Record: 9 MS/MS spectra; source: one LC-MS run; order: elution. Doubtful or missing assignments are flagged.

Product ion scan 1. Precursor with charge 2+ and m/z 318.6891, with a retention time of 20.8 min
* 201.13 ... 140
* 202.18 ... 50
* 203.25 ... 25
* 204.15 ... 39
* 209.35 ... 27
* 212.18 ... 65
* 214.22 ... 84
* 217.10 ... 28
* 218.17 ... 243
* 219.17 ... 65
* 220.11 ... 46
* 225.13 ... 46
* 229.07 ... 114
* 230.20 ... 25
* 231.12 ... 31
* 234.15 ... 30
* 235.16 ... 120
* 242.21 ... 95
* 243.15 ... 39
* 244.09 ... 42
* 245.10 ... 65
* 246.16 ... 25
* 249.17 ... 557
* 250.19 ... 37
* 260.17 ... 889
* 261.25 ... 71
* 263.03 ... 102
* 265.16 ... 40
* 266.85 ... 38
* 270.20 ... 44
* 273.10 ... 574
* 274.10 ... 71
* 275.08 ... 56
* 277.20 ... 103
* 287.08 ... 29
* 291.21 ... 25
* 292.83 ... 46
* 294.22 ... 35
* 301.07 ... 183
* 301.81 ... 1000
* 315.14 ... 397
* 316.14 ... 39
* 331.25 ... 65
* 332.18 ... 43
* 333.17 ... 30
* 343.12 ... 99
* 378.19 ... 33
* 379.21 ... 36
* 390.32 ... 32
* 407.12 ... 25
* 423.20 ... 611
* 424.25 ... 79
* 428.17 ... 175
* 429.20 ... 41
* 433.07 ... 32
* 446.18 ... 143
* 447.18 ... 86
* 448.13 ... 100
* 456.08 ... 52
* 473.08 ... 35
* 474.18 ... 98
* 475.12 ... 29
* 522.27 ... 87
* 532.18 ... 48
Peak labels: -
Peptide call: unknown

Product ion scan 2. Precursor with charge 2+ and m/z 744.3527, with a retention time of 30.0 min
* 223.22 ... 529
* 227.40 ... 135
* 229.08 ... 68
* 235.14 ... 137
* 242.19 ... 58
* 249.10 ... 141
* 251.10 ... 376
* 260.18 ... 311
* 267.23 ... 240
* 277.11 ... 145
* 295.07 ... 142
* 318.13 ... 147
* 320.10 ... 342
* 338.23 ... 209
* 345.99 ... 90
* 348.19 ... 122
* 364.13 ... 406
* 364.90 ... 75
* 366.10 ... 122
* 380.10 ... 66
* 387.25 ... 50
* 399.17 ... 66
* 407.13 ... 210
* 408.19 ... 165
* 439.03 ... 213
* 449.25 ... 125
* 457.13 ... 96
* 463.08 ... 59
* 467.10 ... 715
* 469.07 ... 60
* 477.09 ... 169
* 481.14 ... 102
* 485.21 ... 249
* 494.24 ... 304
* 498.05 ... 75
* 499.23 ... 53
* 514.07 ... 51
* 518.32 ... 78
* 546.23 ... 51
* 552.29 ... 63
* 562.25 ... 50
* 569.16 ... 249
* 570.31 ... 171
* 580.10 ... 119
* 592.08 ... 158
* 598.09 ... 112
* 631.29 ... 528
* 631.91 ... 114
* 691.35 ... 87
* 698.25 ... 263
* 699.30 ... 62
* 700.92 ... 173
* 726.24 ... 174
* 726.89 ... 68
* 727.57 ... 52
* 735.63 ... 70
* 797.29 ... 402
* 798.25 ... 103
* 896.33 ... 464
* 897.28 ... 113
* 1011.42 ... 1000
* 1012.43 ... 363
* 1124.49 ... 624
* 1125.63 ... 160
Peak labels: -
Peptide call: no reliable match

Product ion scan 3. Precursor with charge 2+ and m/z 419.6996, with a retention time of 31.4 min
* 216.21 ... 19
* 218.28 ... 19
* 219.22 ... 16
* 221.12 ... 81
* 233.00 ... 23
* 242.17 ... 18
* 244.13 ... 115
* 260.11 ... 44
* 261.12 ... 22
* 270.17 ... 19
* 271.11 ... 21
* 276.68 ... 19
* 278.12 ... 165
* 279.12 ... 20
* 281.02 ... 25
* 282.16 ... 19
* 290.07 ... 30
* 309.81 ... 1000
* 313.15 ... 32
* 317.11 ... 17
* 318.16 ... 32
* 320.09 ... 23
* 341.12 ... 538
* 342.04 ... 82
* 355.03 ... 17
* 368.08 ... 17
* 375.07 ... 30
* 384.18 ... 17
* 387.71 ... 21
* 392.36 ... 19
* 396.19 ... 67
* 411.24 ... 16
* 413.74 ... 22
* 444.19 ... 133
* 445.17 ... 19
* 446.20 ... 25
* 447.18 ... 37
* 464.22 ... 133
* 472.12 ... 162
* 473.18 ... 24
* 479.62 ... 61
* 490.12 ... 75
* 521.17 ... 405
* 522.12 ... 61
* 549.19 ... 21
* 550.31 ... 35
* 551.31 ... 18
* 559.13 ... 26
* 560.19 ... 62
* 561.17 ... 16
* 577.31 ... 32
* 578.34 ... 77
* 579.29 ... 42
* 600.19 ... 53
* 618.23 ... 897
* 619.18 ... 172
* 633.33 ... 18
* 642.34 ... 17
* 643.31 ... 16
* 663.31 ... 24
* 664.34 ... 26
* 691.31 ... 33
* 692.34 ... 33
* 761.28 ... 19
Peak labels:
y2+ 278.12
y3+ 464.22
y4+ 521.17
y5+ 618.23
y5++ 309.81
b2+ 221.12
b3+ 318.16
b4+ 375.07
b6+ 692.34
y2-H2O+ 260.11
y3-H2O+ 446.20
y3-NH3+ 447.18
a3+ 290.07
y4+ isotope 522.12
y5+ isotope 619.18
Peptide call: GYPGWMK
Est. probability: 0.80

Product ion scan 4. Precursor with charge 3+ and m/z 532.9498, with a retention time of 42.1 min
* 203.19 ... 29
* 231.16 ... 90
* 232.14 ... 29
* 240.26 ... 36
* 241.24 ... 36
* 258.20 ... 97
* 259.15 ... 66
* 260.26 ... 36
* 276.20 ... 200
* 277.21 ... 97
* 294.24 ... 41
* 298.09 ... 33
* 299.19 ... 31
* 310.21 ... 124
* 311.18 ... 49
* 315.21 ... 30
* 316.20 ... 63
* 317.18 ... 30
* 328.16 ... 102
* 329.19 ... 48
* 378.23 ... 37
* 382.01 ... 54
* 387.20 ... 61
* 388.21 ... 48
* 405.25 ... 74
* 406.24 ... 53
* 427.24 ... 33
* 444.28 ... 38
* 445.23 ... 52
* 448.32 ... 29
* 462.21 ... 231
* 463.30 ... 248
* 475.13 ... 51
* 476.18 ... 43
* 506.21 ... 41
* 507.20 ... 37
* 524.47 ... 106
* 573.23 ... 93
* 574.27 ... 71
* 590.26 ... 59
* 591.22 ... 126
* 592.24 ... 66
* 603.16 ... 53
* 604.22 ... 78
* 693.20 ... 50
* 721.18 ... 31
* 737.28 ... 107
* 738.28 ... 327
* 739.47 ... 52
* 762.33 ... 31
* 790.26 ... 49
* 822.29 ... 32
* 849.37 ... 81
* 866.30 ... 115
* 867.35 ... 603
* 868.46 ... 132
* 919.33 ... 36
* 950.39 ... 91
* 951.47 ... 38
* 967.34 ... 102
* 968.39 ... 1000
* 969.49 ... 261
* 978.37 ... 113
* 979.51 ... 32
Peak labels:
y5+ 591.22
y8+ 950.39
b2+ 294.24
b6+ 762.33
y5-H2O+ 573.23
b2-H2O+ 276.20
y8+ isotope 951.47
Peptide call: RHPQQDMISMLLK
Est. probability: 0.50

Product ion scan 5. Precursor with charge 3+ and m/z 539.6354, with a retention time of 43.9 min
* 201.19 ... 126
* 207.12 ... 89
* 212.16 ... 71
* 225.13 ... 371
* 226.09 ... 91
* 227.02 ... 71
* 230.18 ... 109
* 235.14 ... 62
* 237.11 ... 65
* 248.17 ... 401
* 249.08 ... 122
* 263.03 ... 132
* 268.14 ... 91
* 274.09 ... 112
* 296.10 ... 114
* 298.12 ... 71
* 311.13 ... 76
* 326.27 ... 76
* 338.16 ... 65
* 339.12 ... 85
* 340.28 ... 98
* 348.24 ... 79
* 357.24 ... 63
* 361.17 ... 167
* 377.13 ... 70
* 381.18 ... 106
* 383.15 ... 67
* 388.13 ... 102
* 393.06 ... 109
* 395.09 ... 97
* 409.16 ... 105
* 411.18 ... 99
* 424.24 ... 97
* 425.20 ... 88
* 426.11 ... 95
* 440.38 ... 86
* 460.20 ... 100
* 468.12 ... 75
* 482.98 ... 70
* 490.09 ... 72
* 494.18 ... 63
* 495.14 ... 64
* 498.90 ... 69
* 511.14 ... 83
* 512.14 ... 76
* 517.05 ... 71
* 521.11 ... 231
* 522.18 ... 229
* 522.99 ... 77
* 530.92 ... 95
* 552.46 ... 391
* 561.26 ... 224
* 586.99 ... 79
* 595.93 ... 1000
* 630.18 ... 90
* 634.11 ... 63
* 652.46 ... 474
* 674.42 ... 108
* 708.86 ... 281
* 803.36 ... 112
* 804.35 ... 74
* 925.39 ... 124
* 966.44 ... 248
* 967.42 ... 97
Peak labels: -
Peptide call: unassigned

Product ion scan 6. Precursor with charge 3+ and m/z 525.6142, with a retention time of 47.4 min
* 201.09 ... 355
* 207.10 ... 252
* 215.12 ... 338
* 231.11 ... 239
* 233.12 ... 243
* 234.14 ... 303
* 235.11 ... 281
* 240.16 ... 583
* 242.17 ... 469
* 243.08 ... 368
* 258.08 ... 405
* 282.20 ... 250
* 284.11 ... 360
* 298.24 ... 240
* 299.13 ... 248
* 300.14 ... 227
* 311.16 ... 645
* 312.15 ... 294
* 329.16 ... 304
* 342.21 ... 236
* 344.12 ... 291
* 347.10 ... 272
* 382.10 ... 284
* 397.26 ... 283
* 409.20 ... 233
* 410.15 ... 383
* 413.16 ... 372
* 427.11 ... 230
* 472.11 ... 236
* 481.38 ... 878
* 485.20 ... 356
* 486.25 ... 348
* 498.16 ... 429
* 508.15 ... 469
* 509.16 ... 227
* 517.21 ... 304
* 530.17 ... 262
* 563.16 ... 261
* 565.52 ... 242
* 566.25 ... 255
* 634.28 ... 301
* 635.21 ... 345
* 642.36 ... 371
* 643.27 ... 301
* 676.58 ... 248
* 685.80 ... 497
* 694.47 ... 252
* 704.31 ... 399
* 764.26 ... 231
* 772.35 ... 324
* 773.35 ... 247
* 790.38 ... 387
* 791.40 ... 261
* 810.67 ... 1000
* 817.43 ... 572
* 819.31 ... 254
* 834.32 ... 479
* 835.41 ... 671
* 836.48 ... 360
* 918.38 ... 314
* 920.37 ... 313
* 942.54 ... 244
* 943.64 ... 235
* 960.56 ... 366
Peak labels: -
Peptide call: unidentified

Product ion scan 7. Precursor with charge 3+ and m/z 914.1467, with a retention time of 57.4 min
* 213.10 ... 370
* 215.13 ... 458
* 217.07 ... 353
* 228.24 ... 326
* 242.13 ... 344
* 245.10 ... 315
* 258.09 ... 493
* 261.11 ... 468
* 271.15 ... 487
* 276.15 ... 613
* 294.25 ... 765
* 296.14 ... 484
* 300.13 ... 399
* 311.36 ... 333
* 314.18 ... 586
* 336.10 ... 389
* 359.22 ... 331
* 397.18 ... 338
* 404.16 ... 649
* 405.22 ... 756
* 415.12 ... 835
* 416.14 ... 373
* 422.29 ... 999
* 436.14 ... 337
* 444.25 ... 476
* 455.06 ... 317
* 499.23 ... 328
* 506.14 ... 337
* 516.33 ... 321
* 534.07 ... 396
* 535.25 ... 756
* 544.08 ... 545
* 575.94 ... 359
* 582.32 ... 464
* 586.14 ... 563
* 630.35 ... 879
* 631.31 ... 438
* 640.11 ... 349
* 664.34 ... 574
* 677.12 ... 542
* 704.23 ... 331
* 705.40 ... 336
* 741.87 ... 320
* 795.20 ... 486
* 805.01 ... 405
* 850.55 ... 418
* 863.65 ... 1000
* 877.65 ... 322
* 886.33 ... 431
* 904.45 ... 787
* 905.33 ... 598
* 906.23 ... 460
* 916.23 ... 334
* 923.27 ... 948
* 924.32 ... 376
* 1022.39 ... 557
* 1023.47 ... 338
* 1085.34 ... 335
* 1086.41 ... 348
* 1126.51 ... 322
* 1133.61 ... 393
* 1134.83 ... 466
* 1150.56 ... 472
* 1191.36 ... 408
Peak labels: -
Peptide call: not identified

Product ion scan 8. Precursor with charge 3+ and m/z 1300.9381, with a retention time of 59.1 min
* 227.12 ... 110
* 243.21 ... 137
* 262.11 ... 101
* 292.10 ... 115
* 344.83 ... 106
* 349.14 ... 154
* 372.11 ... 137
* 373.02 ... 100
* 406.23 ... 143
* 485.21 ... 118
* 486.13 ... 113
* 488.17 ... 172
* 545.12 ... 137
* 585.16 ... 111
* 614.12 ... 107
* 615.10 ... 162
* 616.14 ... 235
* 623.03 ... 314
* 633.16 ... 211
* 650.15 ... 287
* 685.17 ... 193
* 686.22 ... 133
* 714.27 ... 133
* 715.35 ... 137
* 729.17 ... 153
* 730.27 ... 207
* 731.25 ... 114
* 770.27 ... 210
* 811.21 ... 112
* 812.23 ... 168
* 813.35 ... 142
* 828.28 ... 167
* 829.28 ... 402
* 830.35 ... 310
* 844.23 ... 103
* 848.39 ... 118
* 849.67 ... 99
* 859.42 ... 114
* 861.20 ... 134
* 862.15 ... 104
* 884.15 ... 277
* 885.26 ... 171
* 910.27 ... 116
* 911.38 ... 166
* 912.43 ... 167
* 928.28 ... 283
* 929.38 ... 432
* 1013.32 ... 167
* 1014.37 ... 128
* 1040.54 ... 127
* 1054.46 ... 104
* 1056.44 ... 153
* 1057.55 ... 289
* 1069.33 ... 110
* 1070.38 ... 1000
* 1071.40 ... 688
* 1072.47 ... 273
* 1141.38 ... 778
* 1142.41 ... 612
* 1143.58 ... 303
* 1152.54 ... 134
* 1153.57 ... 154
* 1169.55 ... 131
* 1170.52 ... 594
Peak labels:
y2+ 262.11
y3+ 349.14
y4+ 406.23
y6+ 623.03
y7+ 770.27
y8+ 884.15
y9+ 1013.32
y10+ 1070.38
y11+ 1141.38
y17++ 848.39
y18++ 912.43
b6+ 650.15
b8+ 861.20
b6-NH3+ 633.16
b7-H2O+ 729.17
b8-NH3+ 844.23
b10-H2O+ 1069.33
y8+ isotope 885.26
y9+ isotope 1014.37
y10+ isotope 1071.40
y11+ isotope 1142.41
Peptide call: YDANGEPNPEFELNQPVYQGASILIAGENFGC[Carbamidomethyl]GSSR
Est. probability: 0.90
Modified residues: carbamidomethylation on C32
Formula: C169H250N46O59S
Monoisotopic mass: 3899.7697 Da
Share of listed intensity explained: 44%
Bond coverage: 13 of 35

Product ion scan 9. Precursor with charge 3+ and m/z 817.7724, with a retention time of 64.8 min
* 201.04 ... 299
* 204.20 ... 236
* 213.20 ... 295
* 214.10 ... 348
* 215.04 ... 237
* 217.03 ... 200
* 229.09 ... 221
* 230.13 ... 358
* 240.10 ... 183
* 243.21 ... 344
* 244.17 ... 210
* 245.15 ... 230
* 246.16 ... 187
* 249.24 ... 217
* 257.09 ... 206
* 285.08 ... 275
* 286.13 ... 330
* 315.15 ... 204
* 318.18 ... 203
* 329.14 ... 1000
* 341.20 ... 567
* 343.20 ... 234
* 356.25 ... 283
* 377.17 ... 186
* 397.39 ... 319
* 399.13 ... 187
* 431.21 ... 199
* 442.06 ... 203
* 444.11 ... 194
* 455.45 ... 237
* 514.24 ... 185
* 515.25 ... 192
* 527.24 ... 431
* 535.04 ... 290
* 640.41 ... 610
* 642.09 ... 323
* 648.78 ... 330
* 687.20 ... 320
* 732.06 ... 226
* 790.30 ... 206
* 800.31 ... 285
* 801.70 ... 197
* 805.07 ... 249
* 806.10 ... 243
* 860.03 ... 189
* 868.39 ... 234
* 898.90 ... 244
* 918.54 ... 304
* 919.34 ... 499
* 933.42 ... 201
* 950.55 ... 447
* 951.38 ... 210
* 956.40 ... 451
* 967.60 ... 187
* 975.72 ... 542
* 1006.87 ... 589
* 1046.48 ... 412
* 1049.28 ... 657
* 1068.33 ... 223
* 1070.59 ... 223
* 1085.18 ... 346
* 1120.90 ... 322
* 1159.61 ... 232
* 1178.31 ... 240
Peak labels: -
Peptide call: no reliable match

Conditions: The sample comes from Bacillus subtilis subsp. subtilis NCIB 3610 = ATCC 6051 = DSM 10. The protease here was trypsin. Fragmentation was done with HCD. Fragment tolerance: 0.5 m/z.